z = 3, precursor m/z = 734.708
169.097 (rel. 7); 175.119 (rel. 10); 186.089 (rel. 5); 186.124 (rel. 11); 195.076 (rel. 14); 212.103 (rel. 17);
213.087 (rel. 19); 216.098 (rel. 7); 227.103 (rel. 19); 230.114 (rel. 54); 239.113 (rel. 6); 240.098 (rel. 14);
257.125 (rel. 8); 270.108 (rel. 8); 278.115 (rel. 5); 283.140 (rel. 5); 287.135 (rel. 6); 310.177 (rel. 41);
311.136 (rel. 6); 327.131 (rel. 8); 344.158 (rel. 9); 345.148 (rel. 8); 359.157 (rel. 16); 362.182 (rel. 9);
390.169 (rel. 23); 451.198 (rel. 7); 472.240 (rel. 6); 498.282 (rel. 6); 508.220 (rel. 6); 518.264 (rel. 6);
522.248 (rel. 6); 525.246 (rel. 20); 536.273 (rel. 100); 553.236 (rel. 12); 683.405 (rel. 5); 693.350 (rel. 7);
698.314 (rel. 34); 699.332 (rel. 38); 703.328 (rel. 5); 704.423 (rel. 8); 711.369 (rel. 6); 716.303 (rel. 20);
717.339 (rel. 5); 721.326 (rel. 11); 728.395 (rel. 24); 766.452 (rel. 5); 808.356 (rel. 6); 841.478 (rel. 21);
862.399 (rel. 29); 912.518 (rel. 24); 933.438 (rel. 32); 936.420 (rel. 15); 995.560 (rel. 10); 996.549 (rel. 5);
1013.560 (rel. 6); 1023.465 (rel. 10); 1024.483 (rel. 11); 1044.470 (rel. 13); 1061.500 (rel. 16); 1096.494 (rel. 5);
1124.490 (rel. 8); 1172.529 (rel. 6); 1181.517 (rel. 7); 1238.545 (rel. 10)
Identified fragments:
310.177 y_2 +YK
536.273 y_4 +PE
699.332 y_5 +Y
862.399 y_6 +Y
933.438 y_7 +A
1061.500 y_8 +Q
230.114 b_2 +TQ
359.157 b_3 +E
472.240 b_4 +L
728.395 b_6 +K[+57.0215]A
841.478 b_7 +L
912.518 b_8 +A
1013.560 b_9 +T
518.264 y_4-H2O
1044.470 y_8-NH3
522.248 y_8-H2O++
1172.529 y_9-NH3
212.103 b_2-H2O
213.087 b_2-NH3
711.369 b_6-NH3
995.560 b_9-H2O
996.549 b_9-NH3
498.282 b_9-H2O++
227.103 internal PE
257.125 internal QQ
327.131 internal YY
390.169 internal YPE
Candidates:
1) TQELK[+57.0215]ALATQQAYYPEYK - leaning
Precursor neutral mass: 2201.102 Da

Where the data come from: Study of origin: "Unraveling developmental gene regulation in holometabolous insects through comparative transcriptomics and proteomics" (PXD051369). Organism: Bombyx mori. Sample conditions: material: whole animal; time: egg, freshly laid (white); stage: egg. The protease used was trypsin. Measured on Orbitrap Exploris 480 (HCD).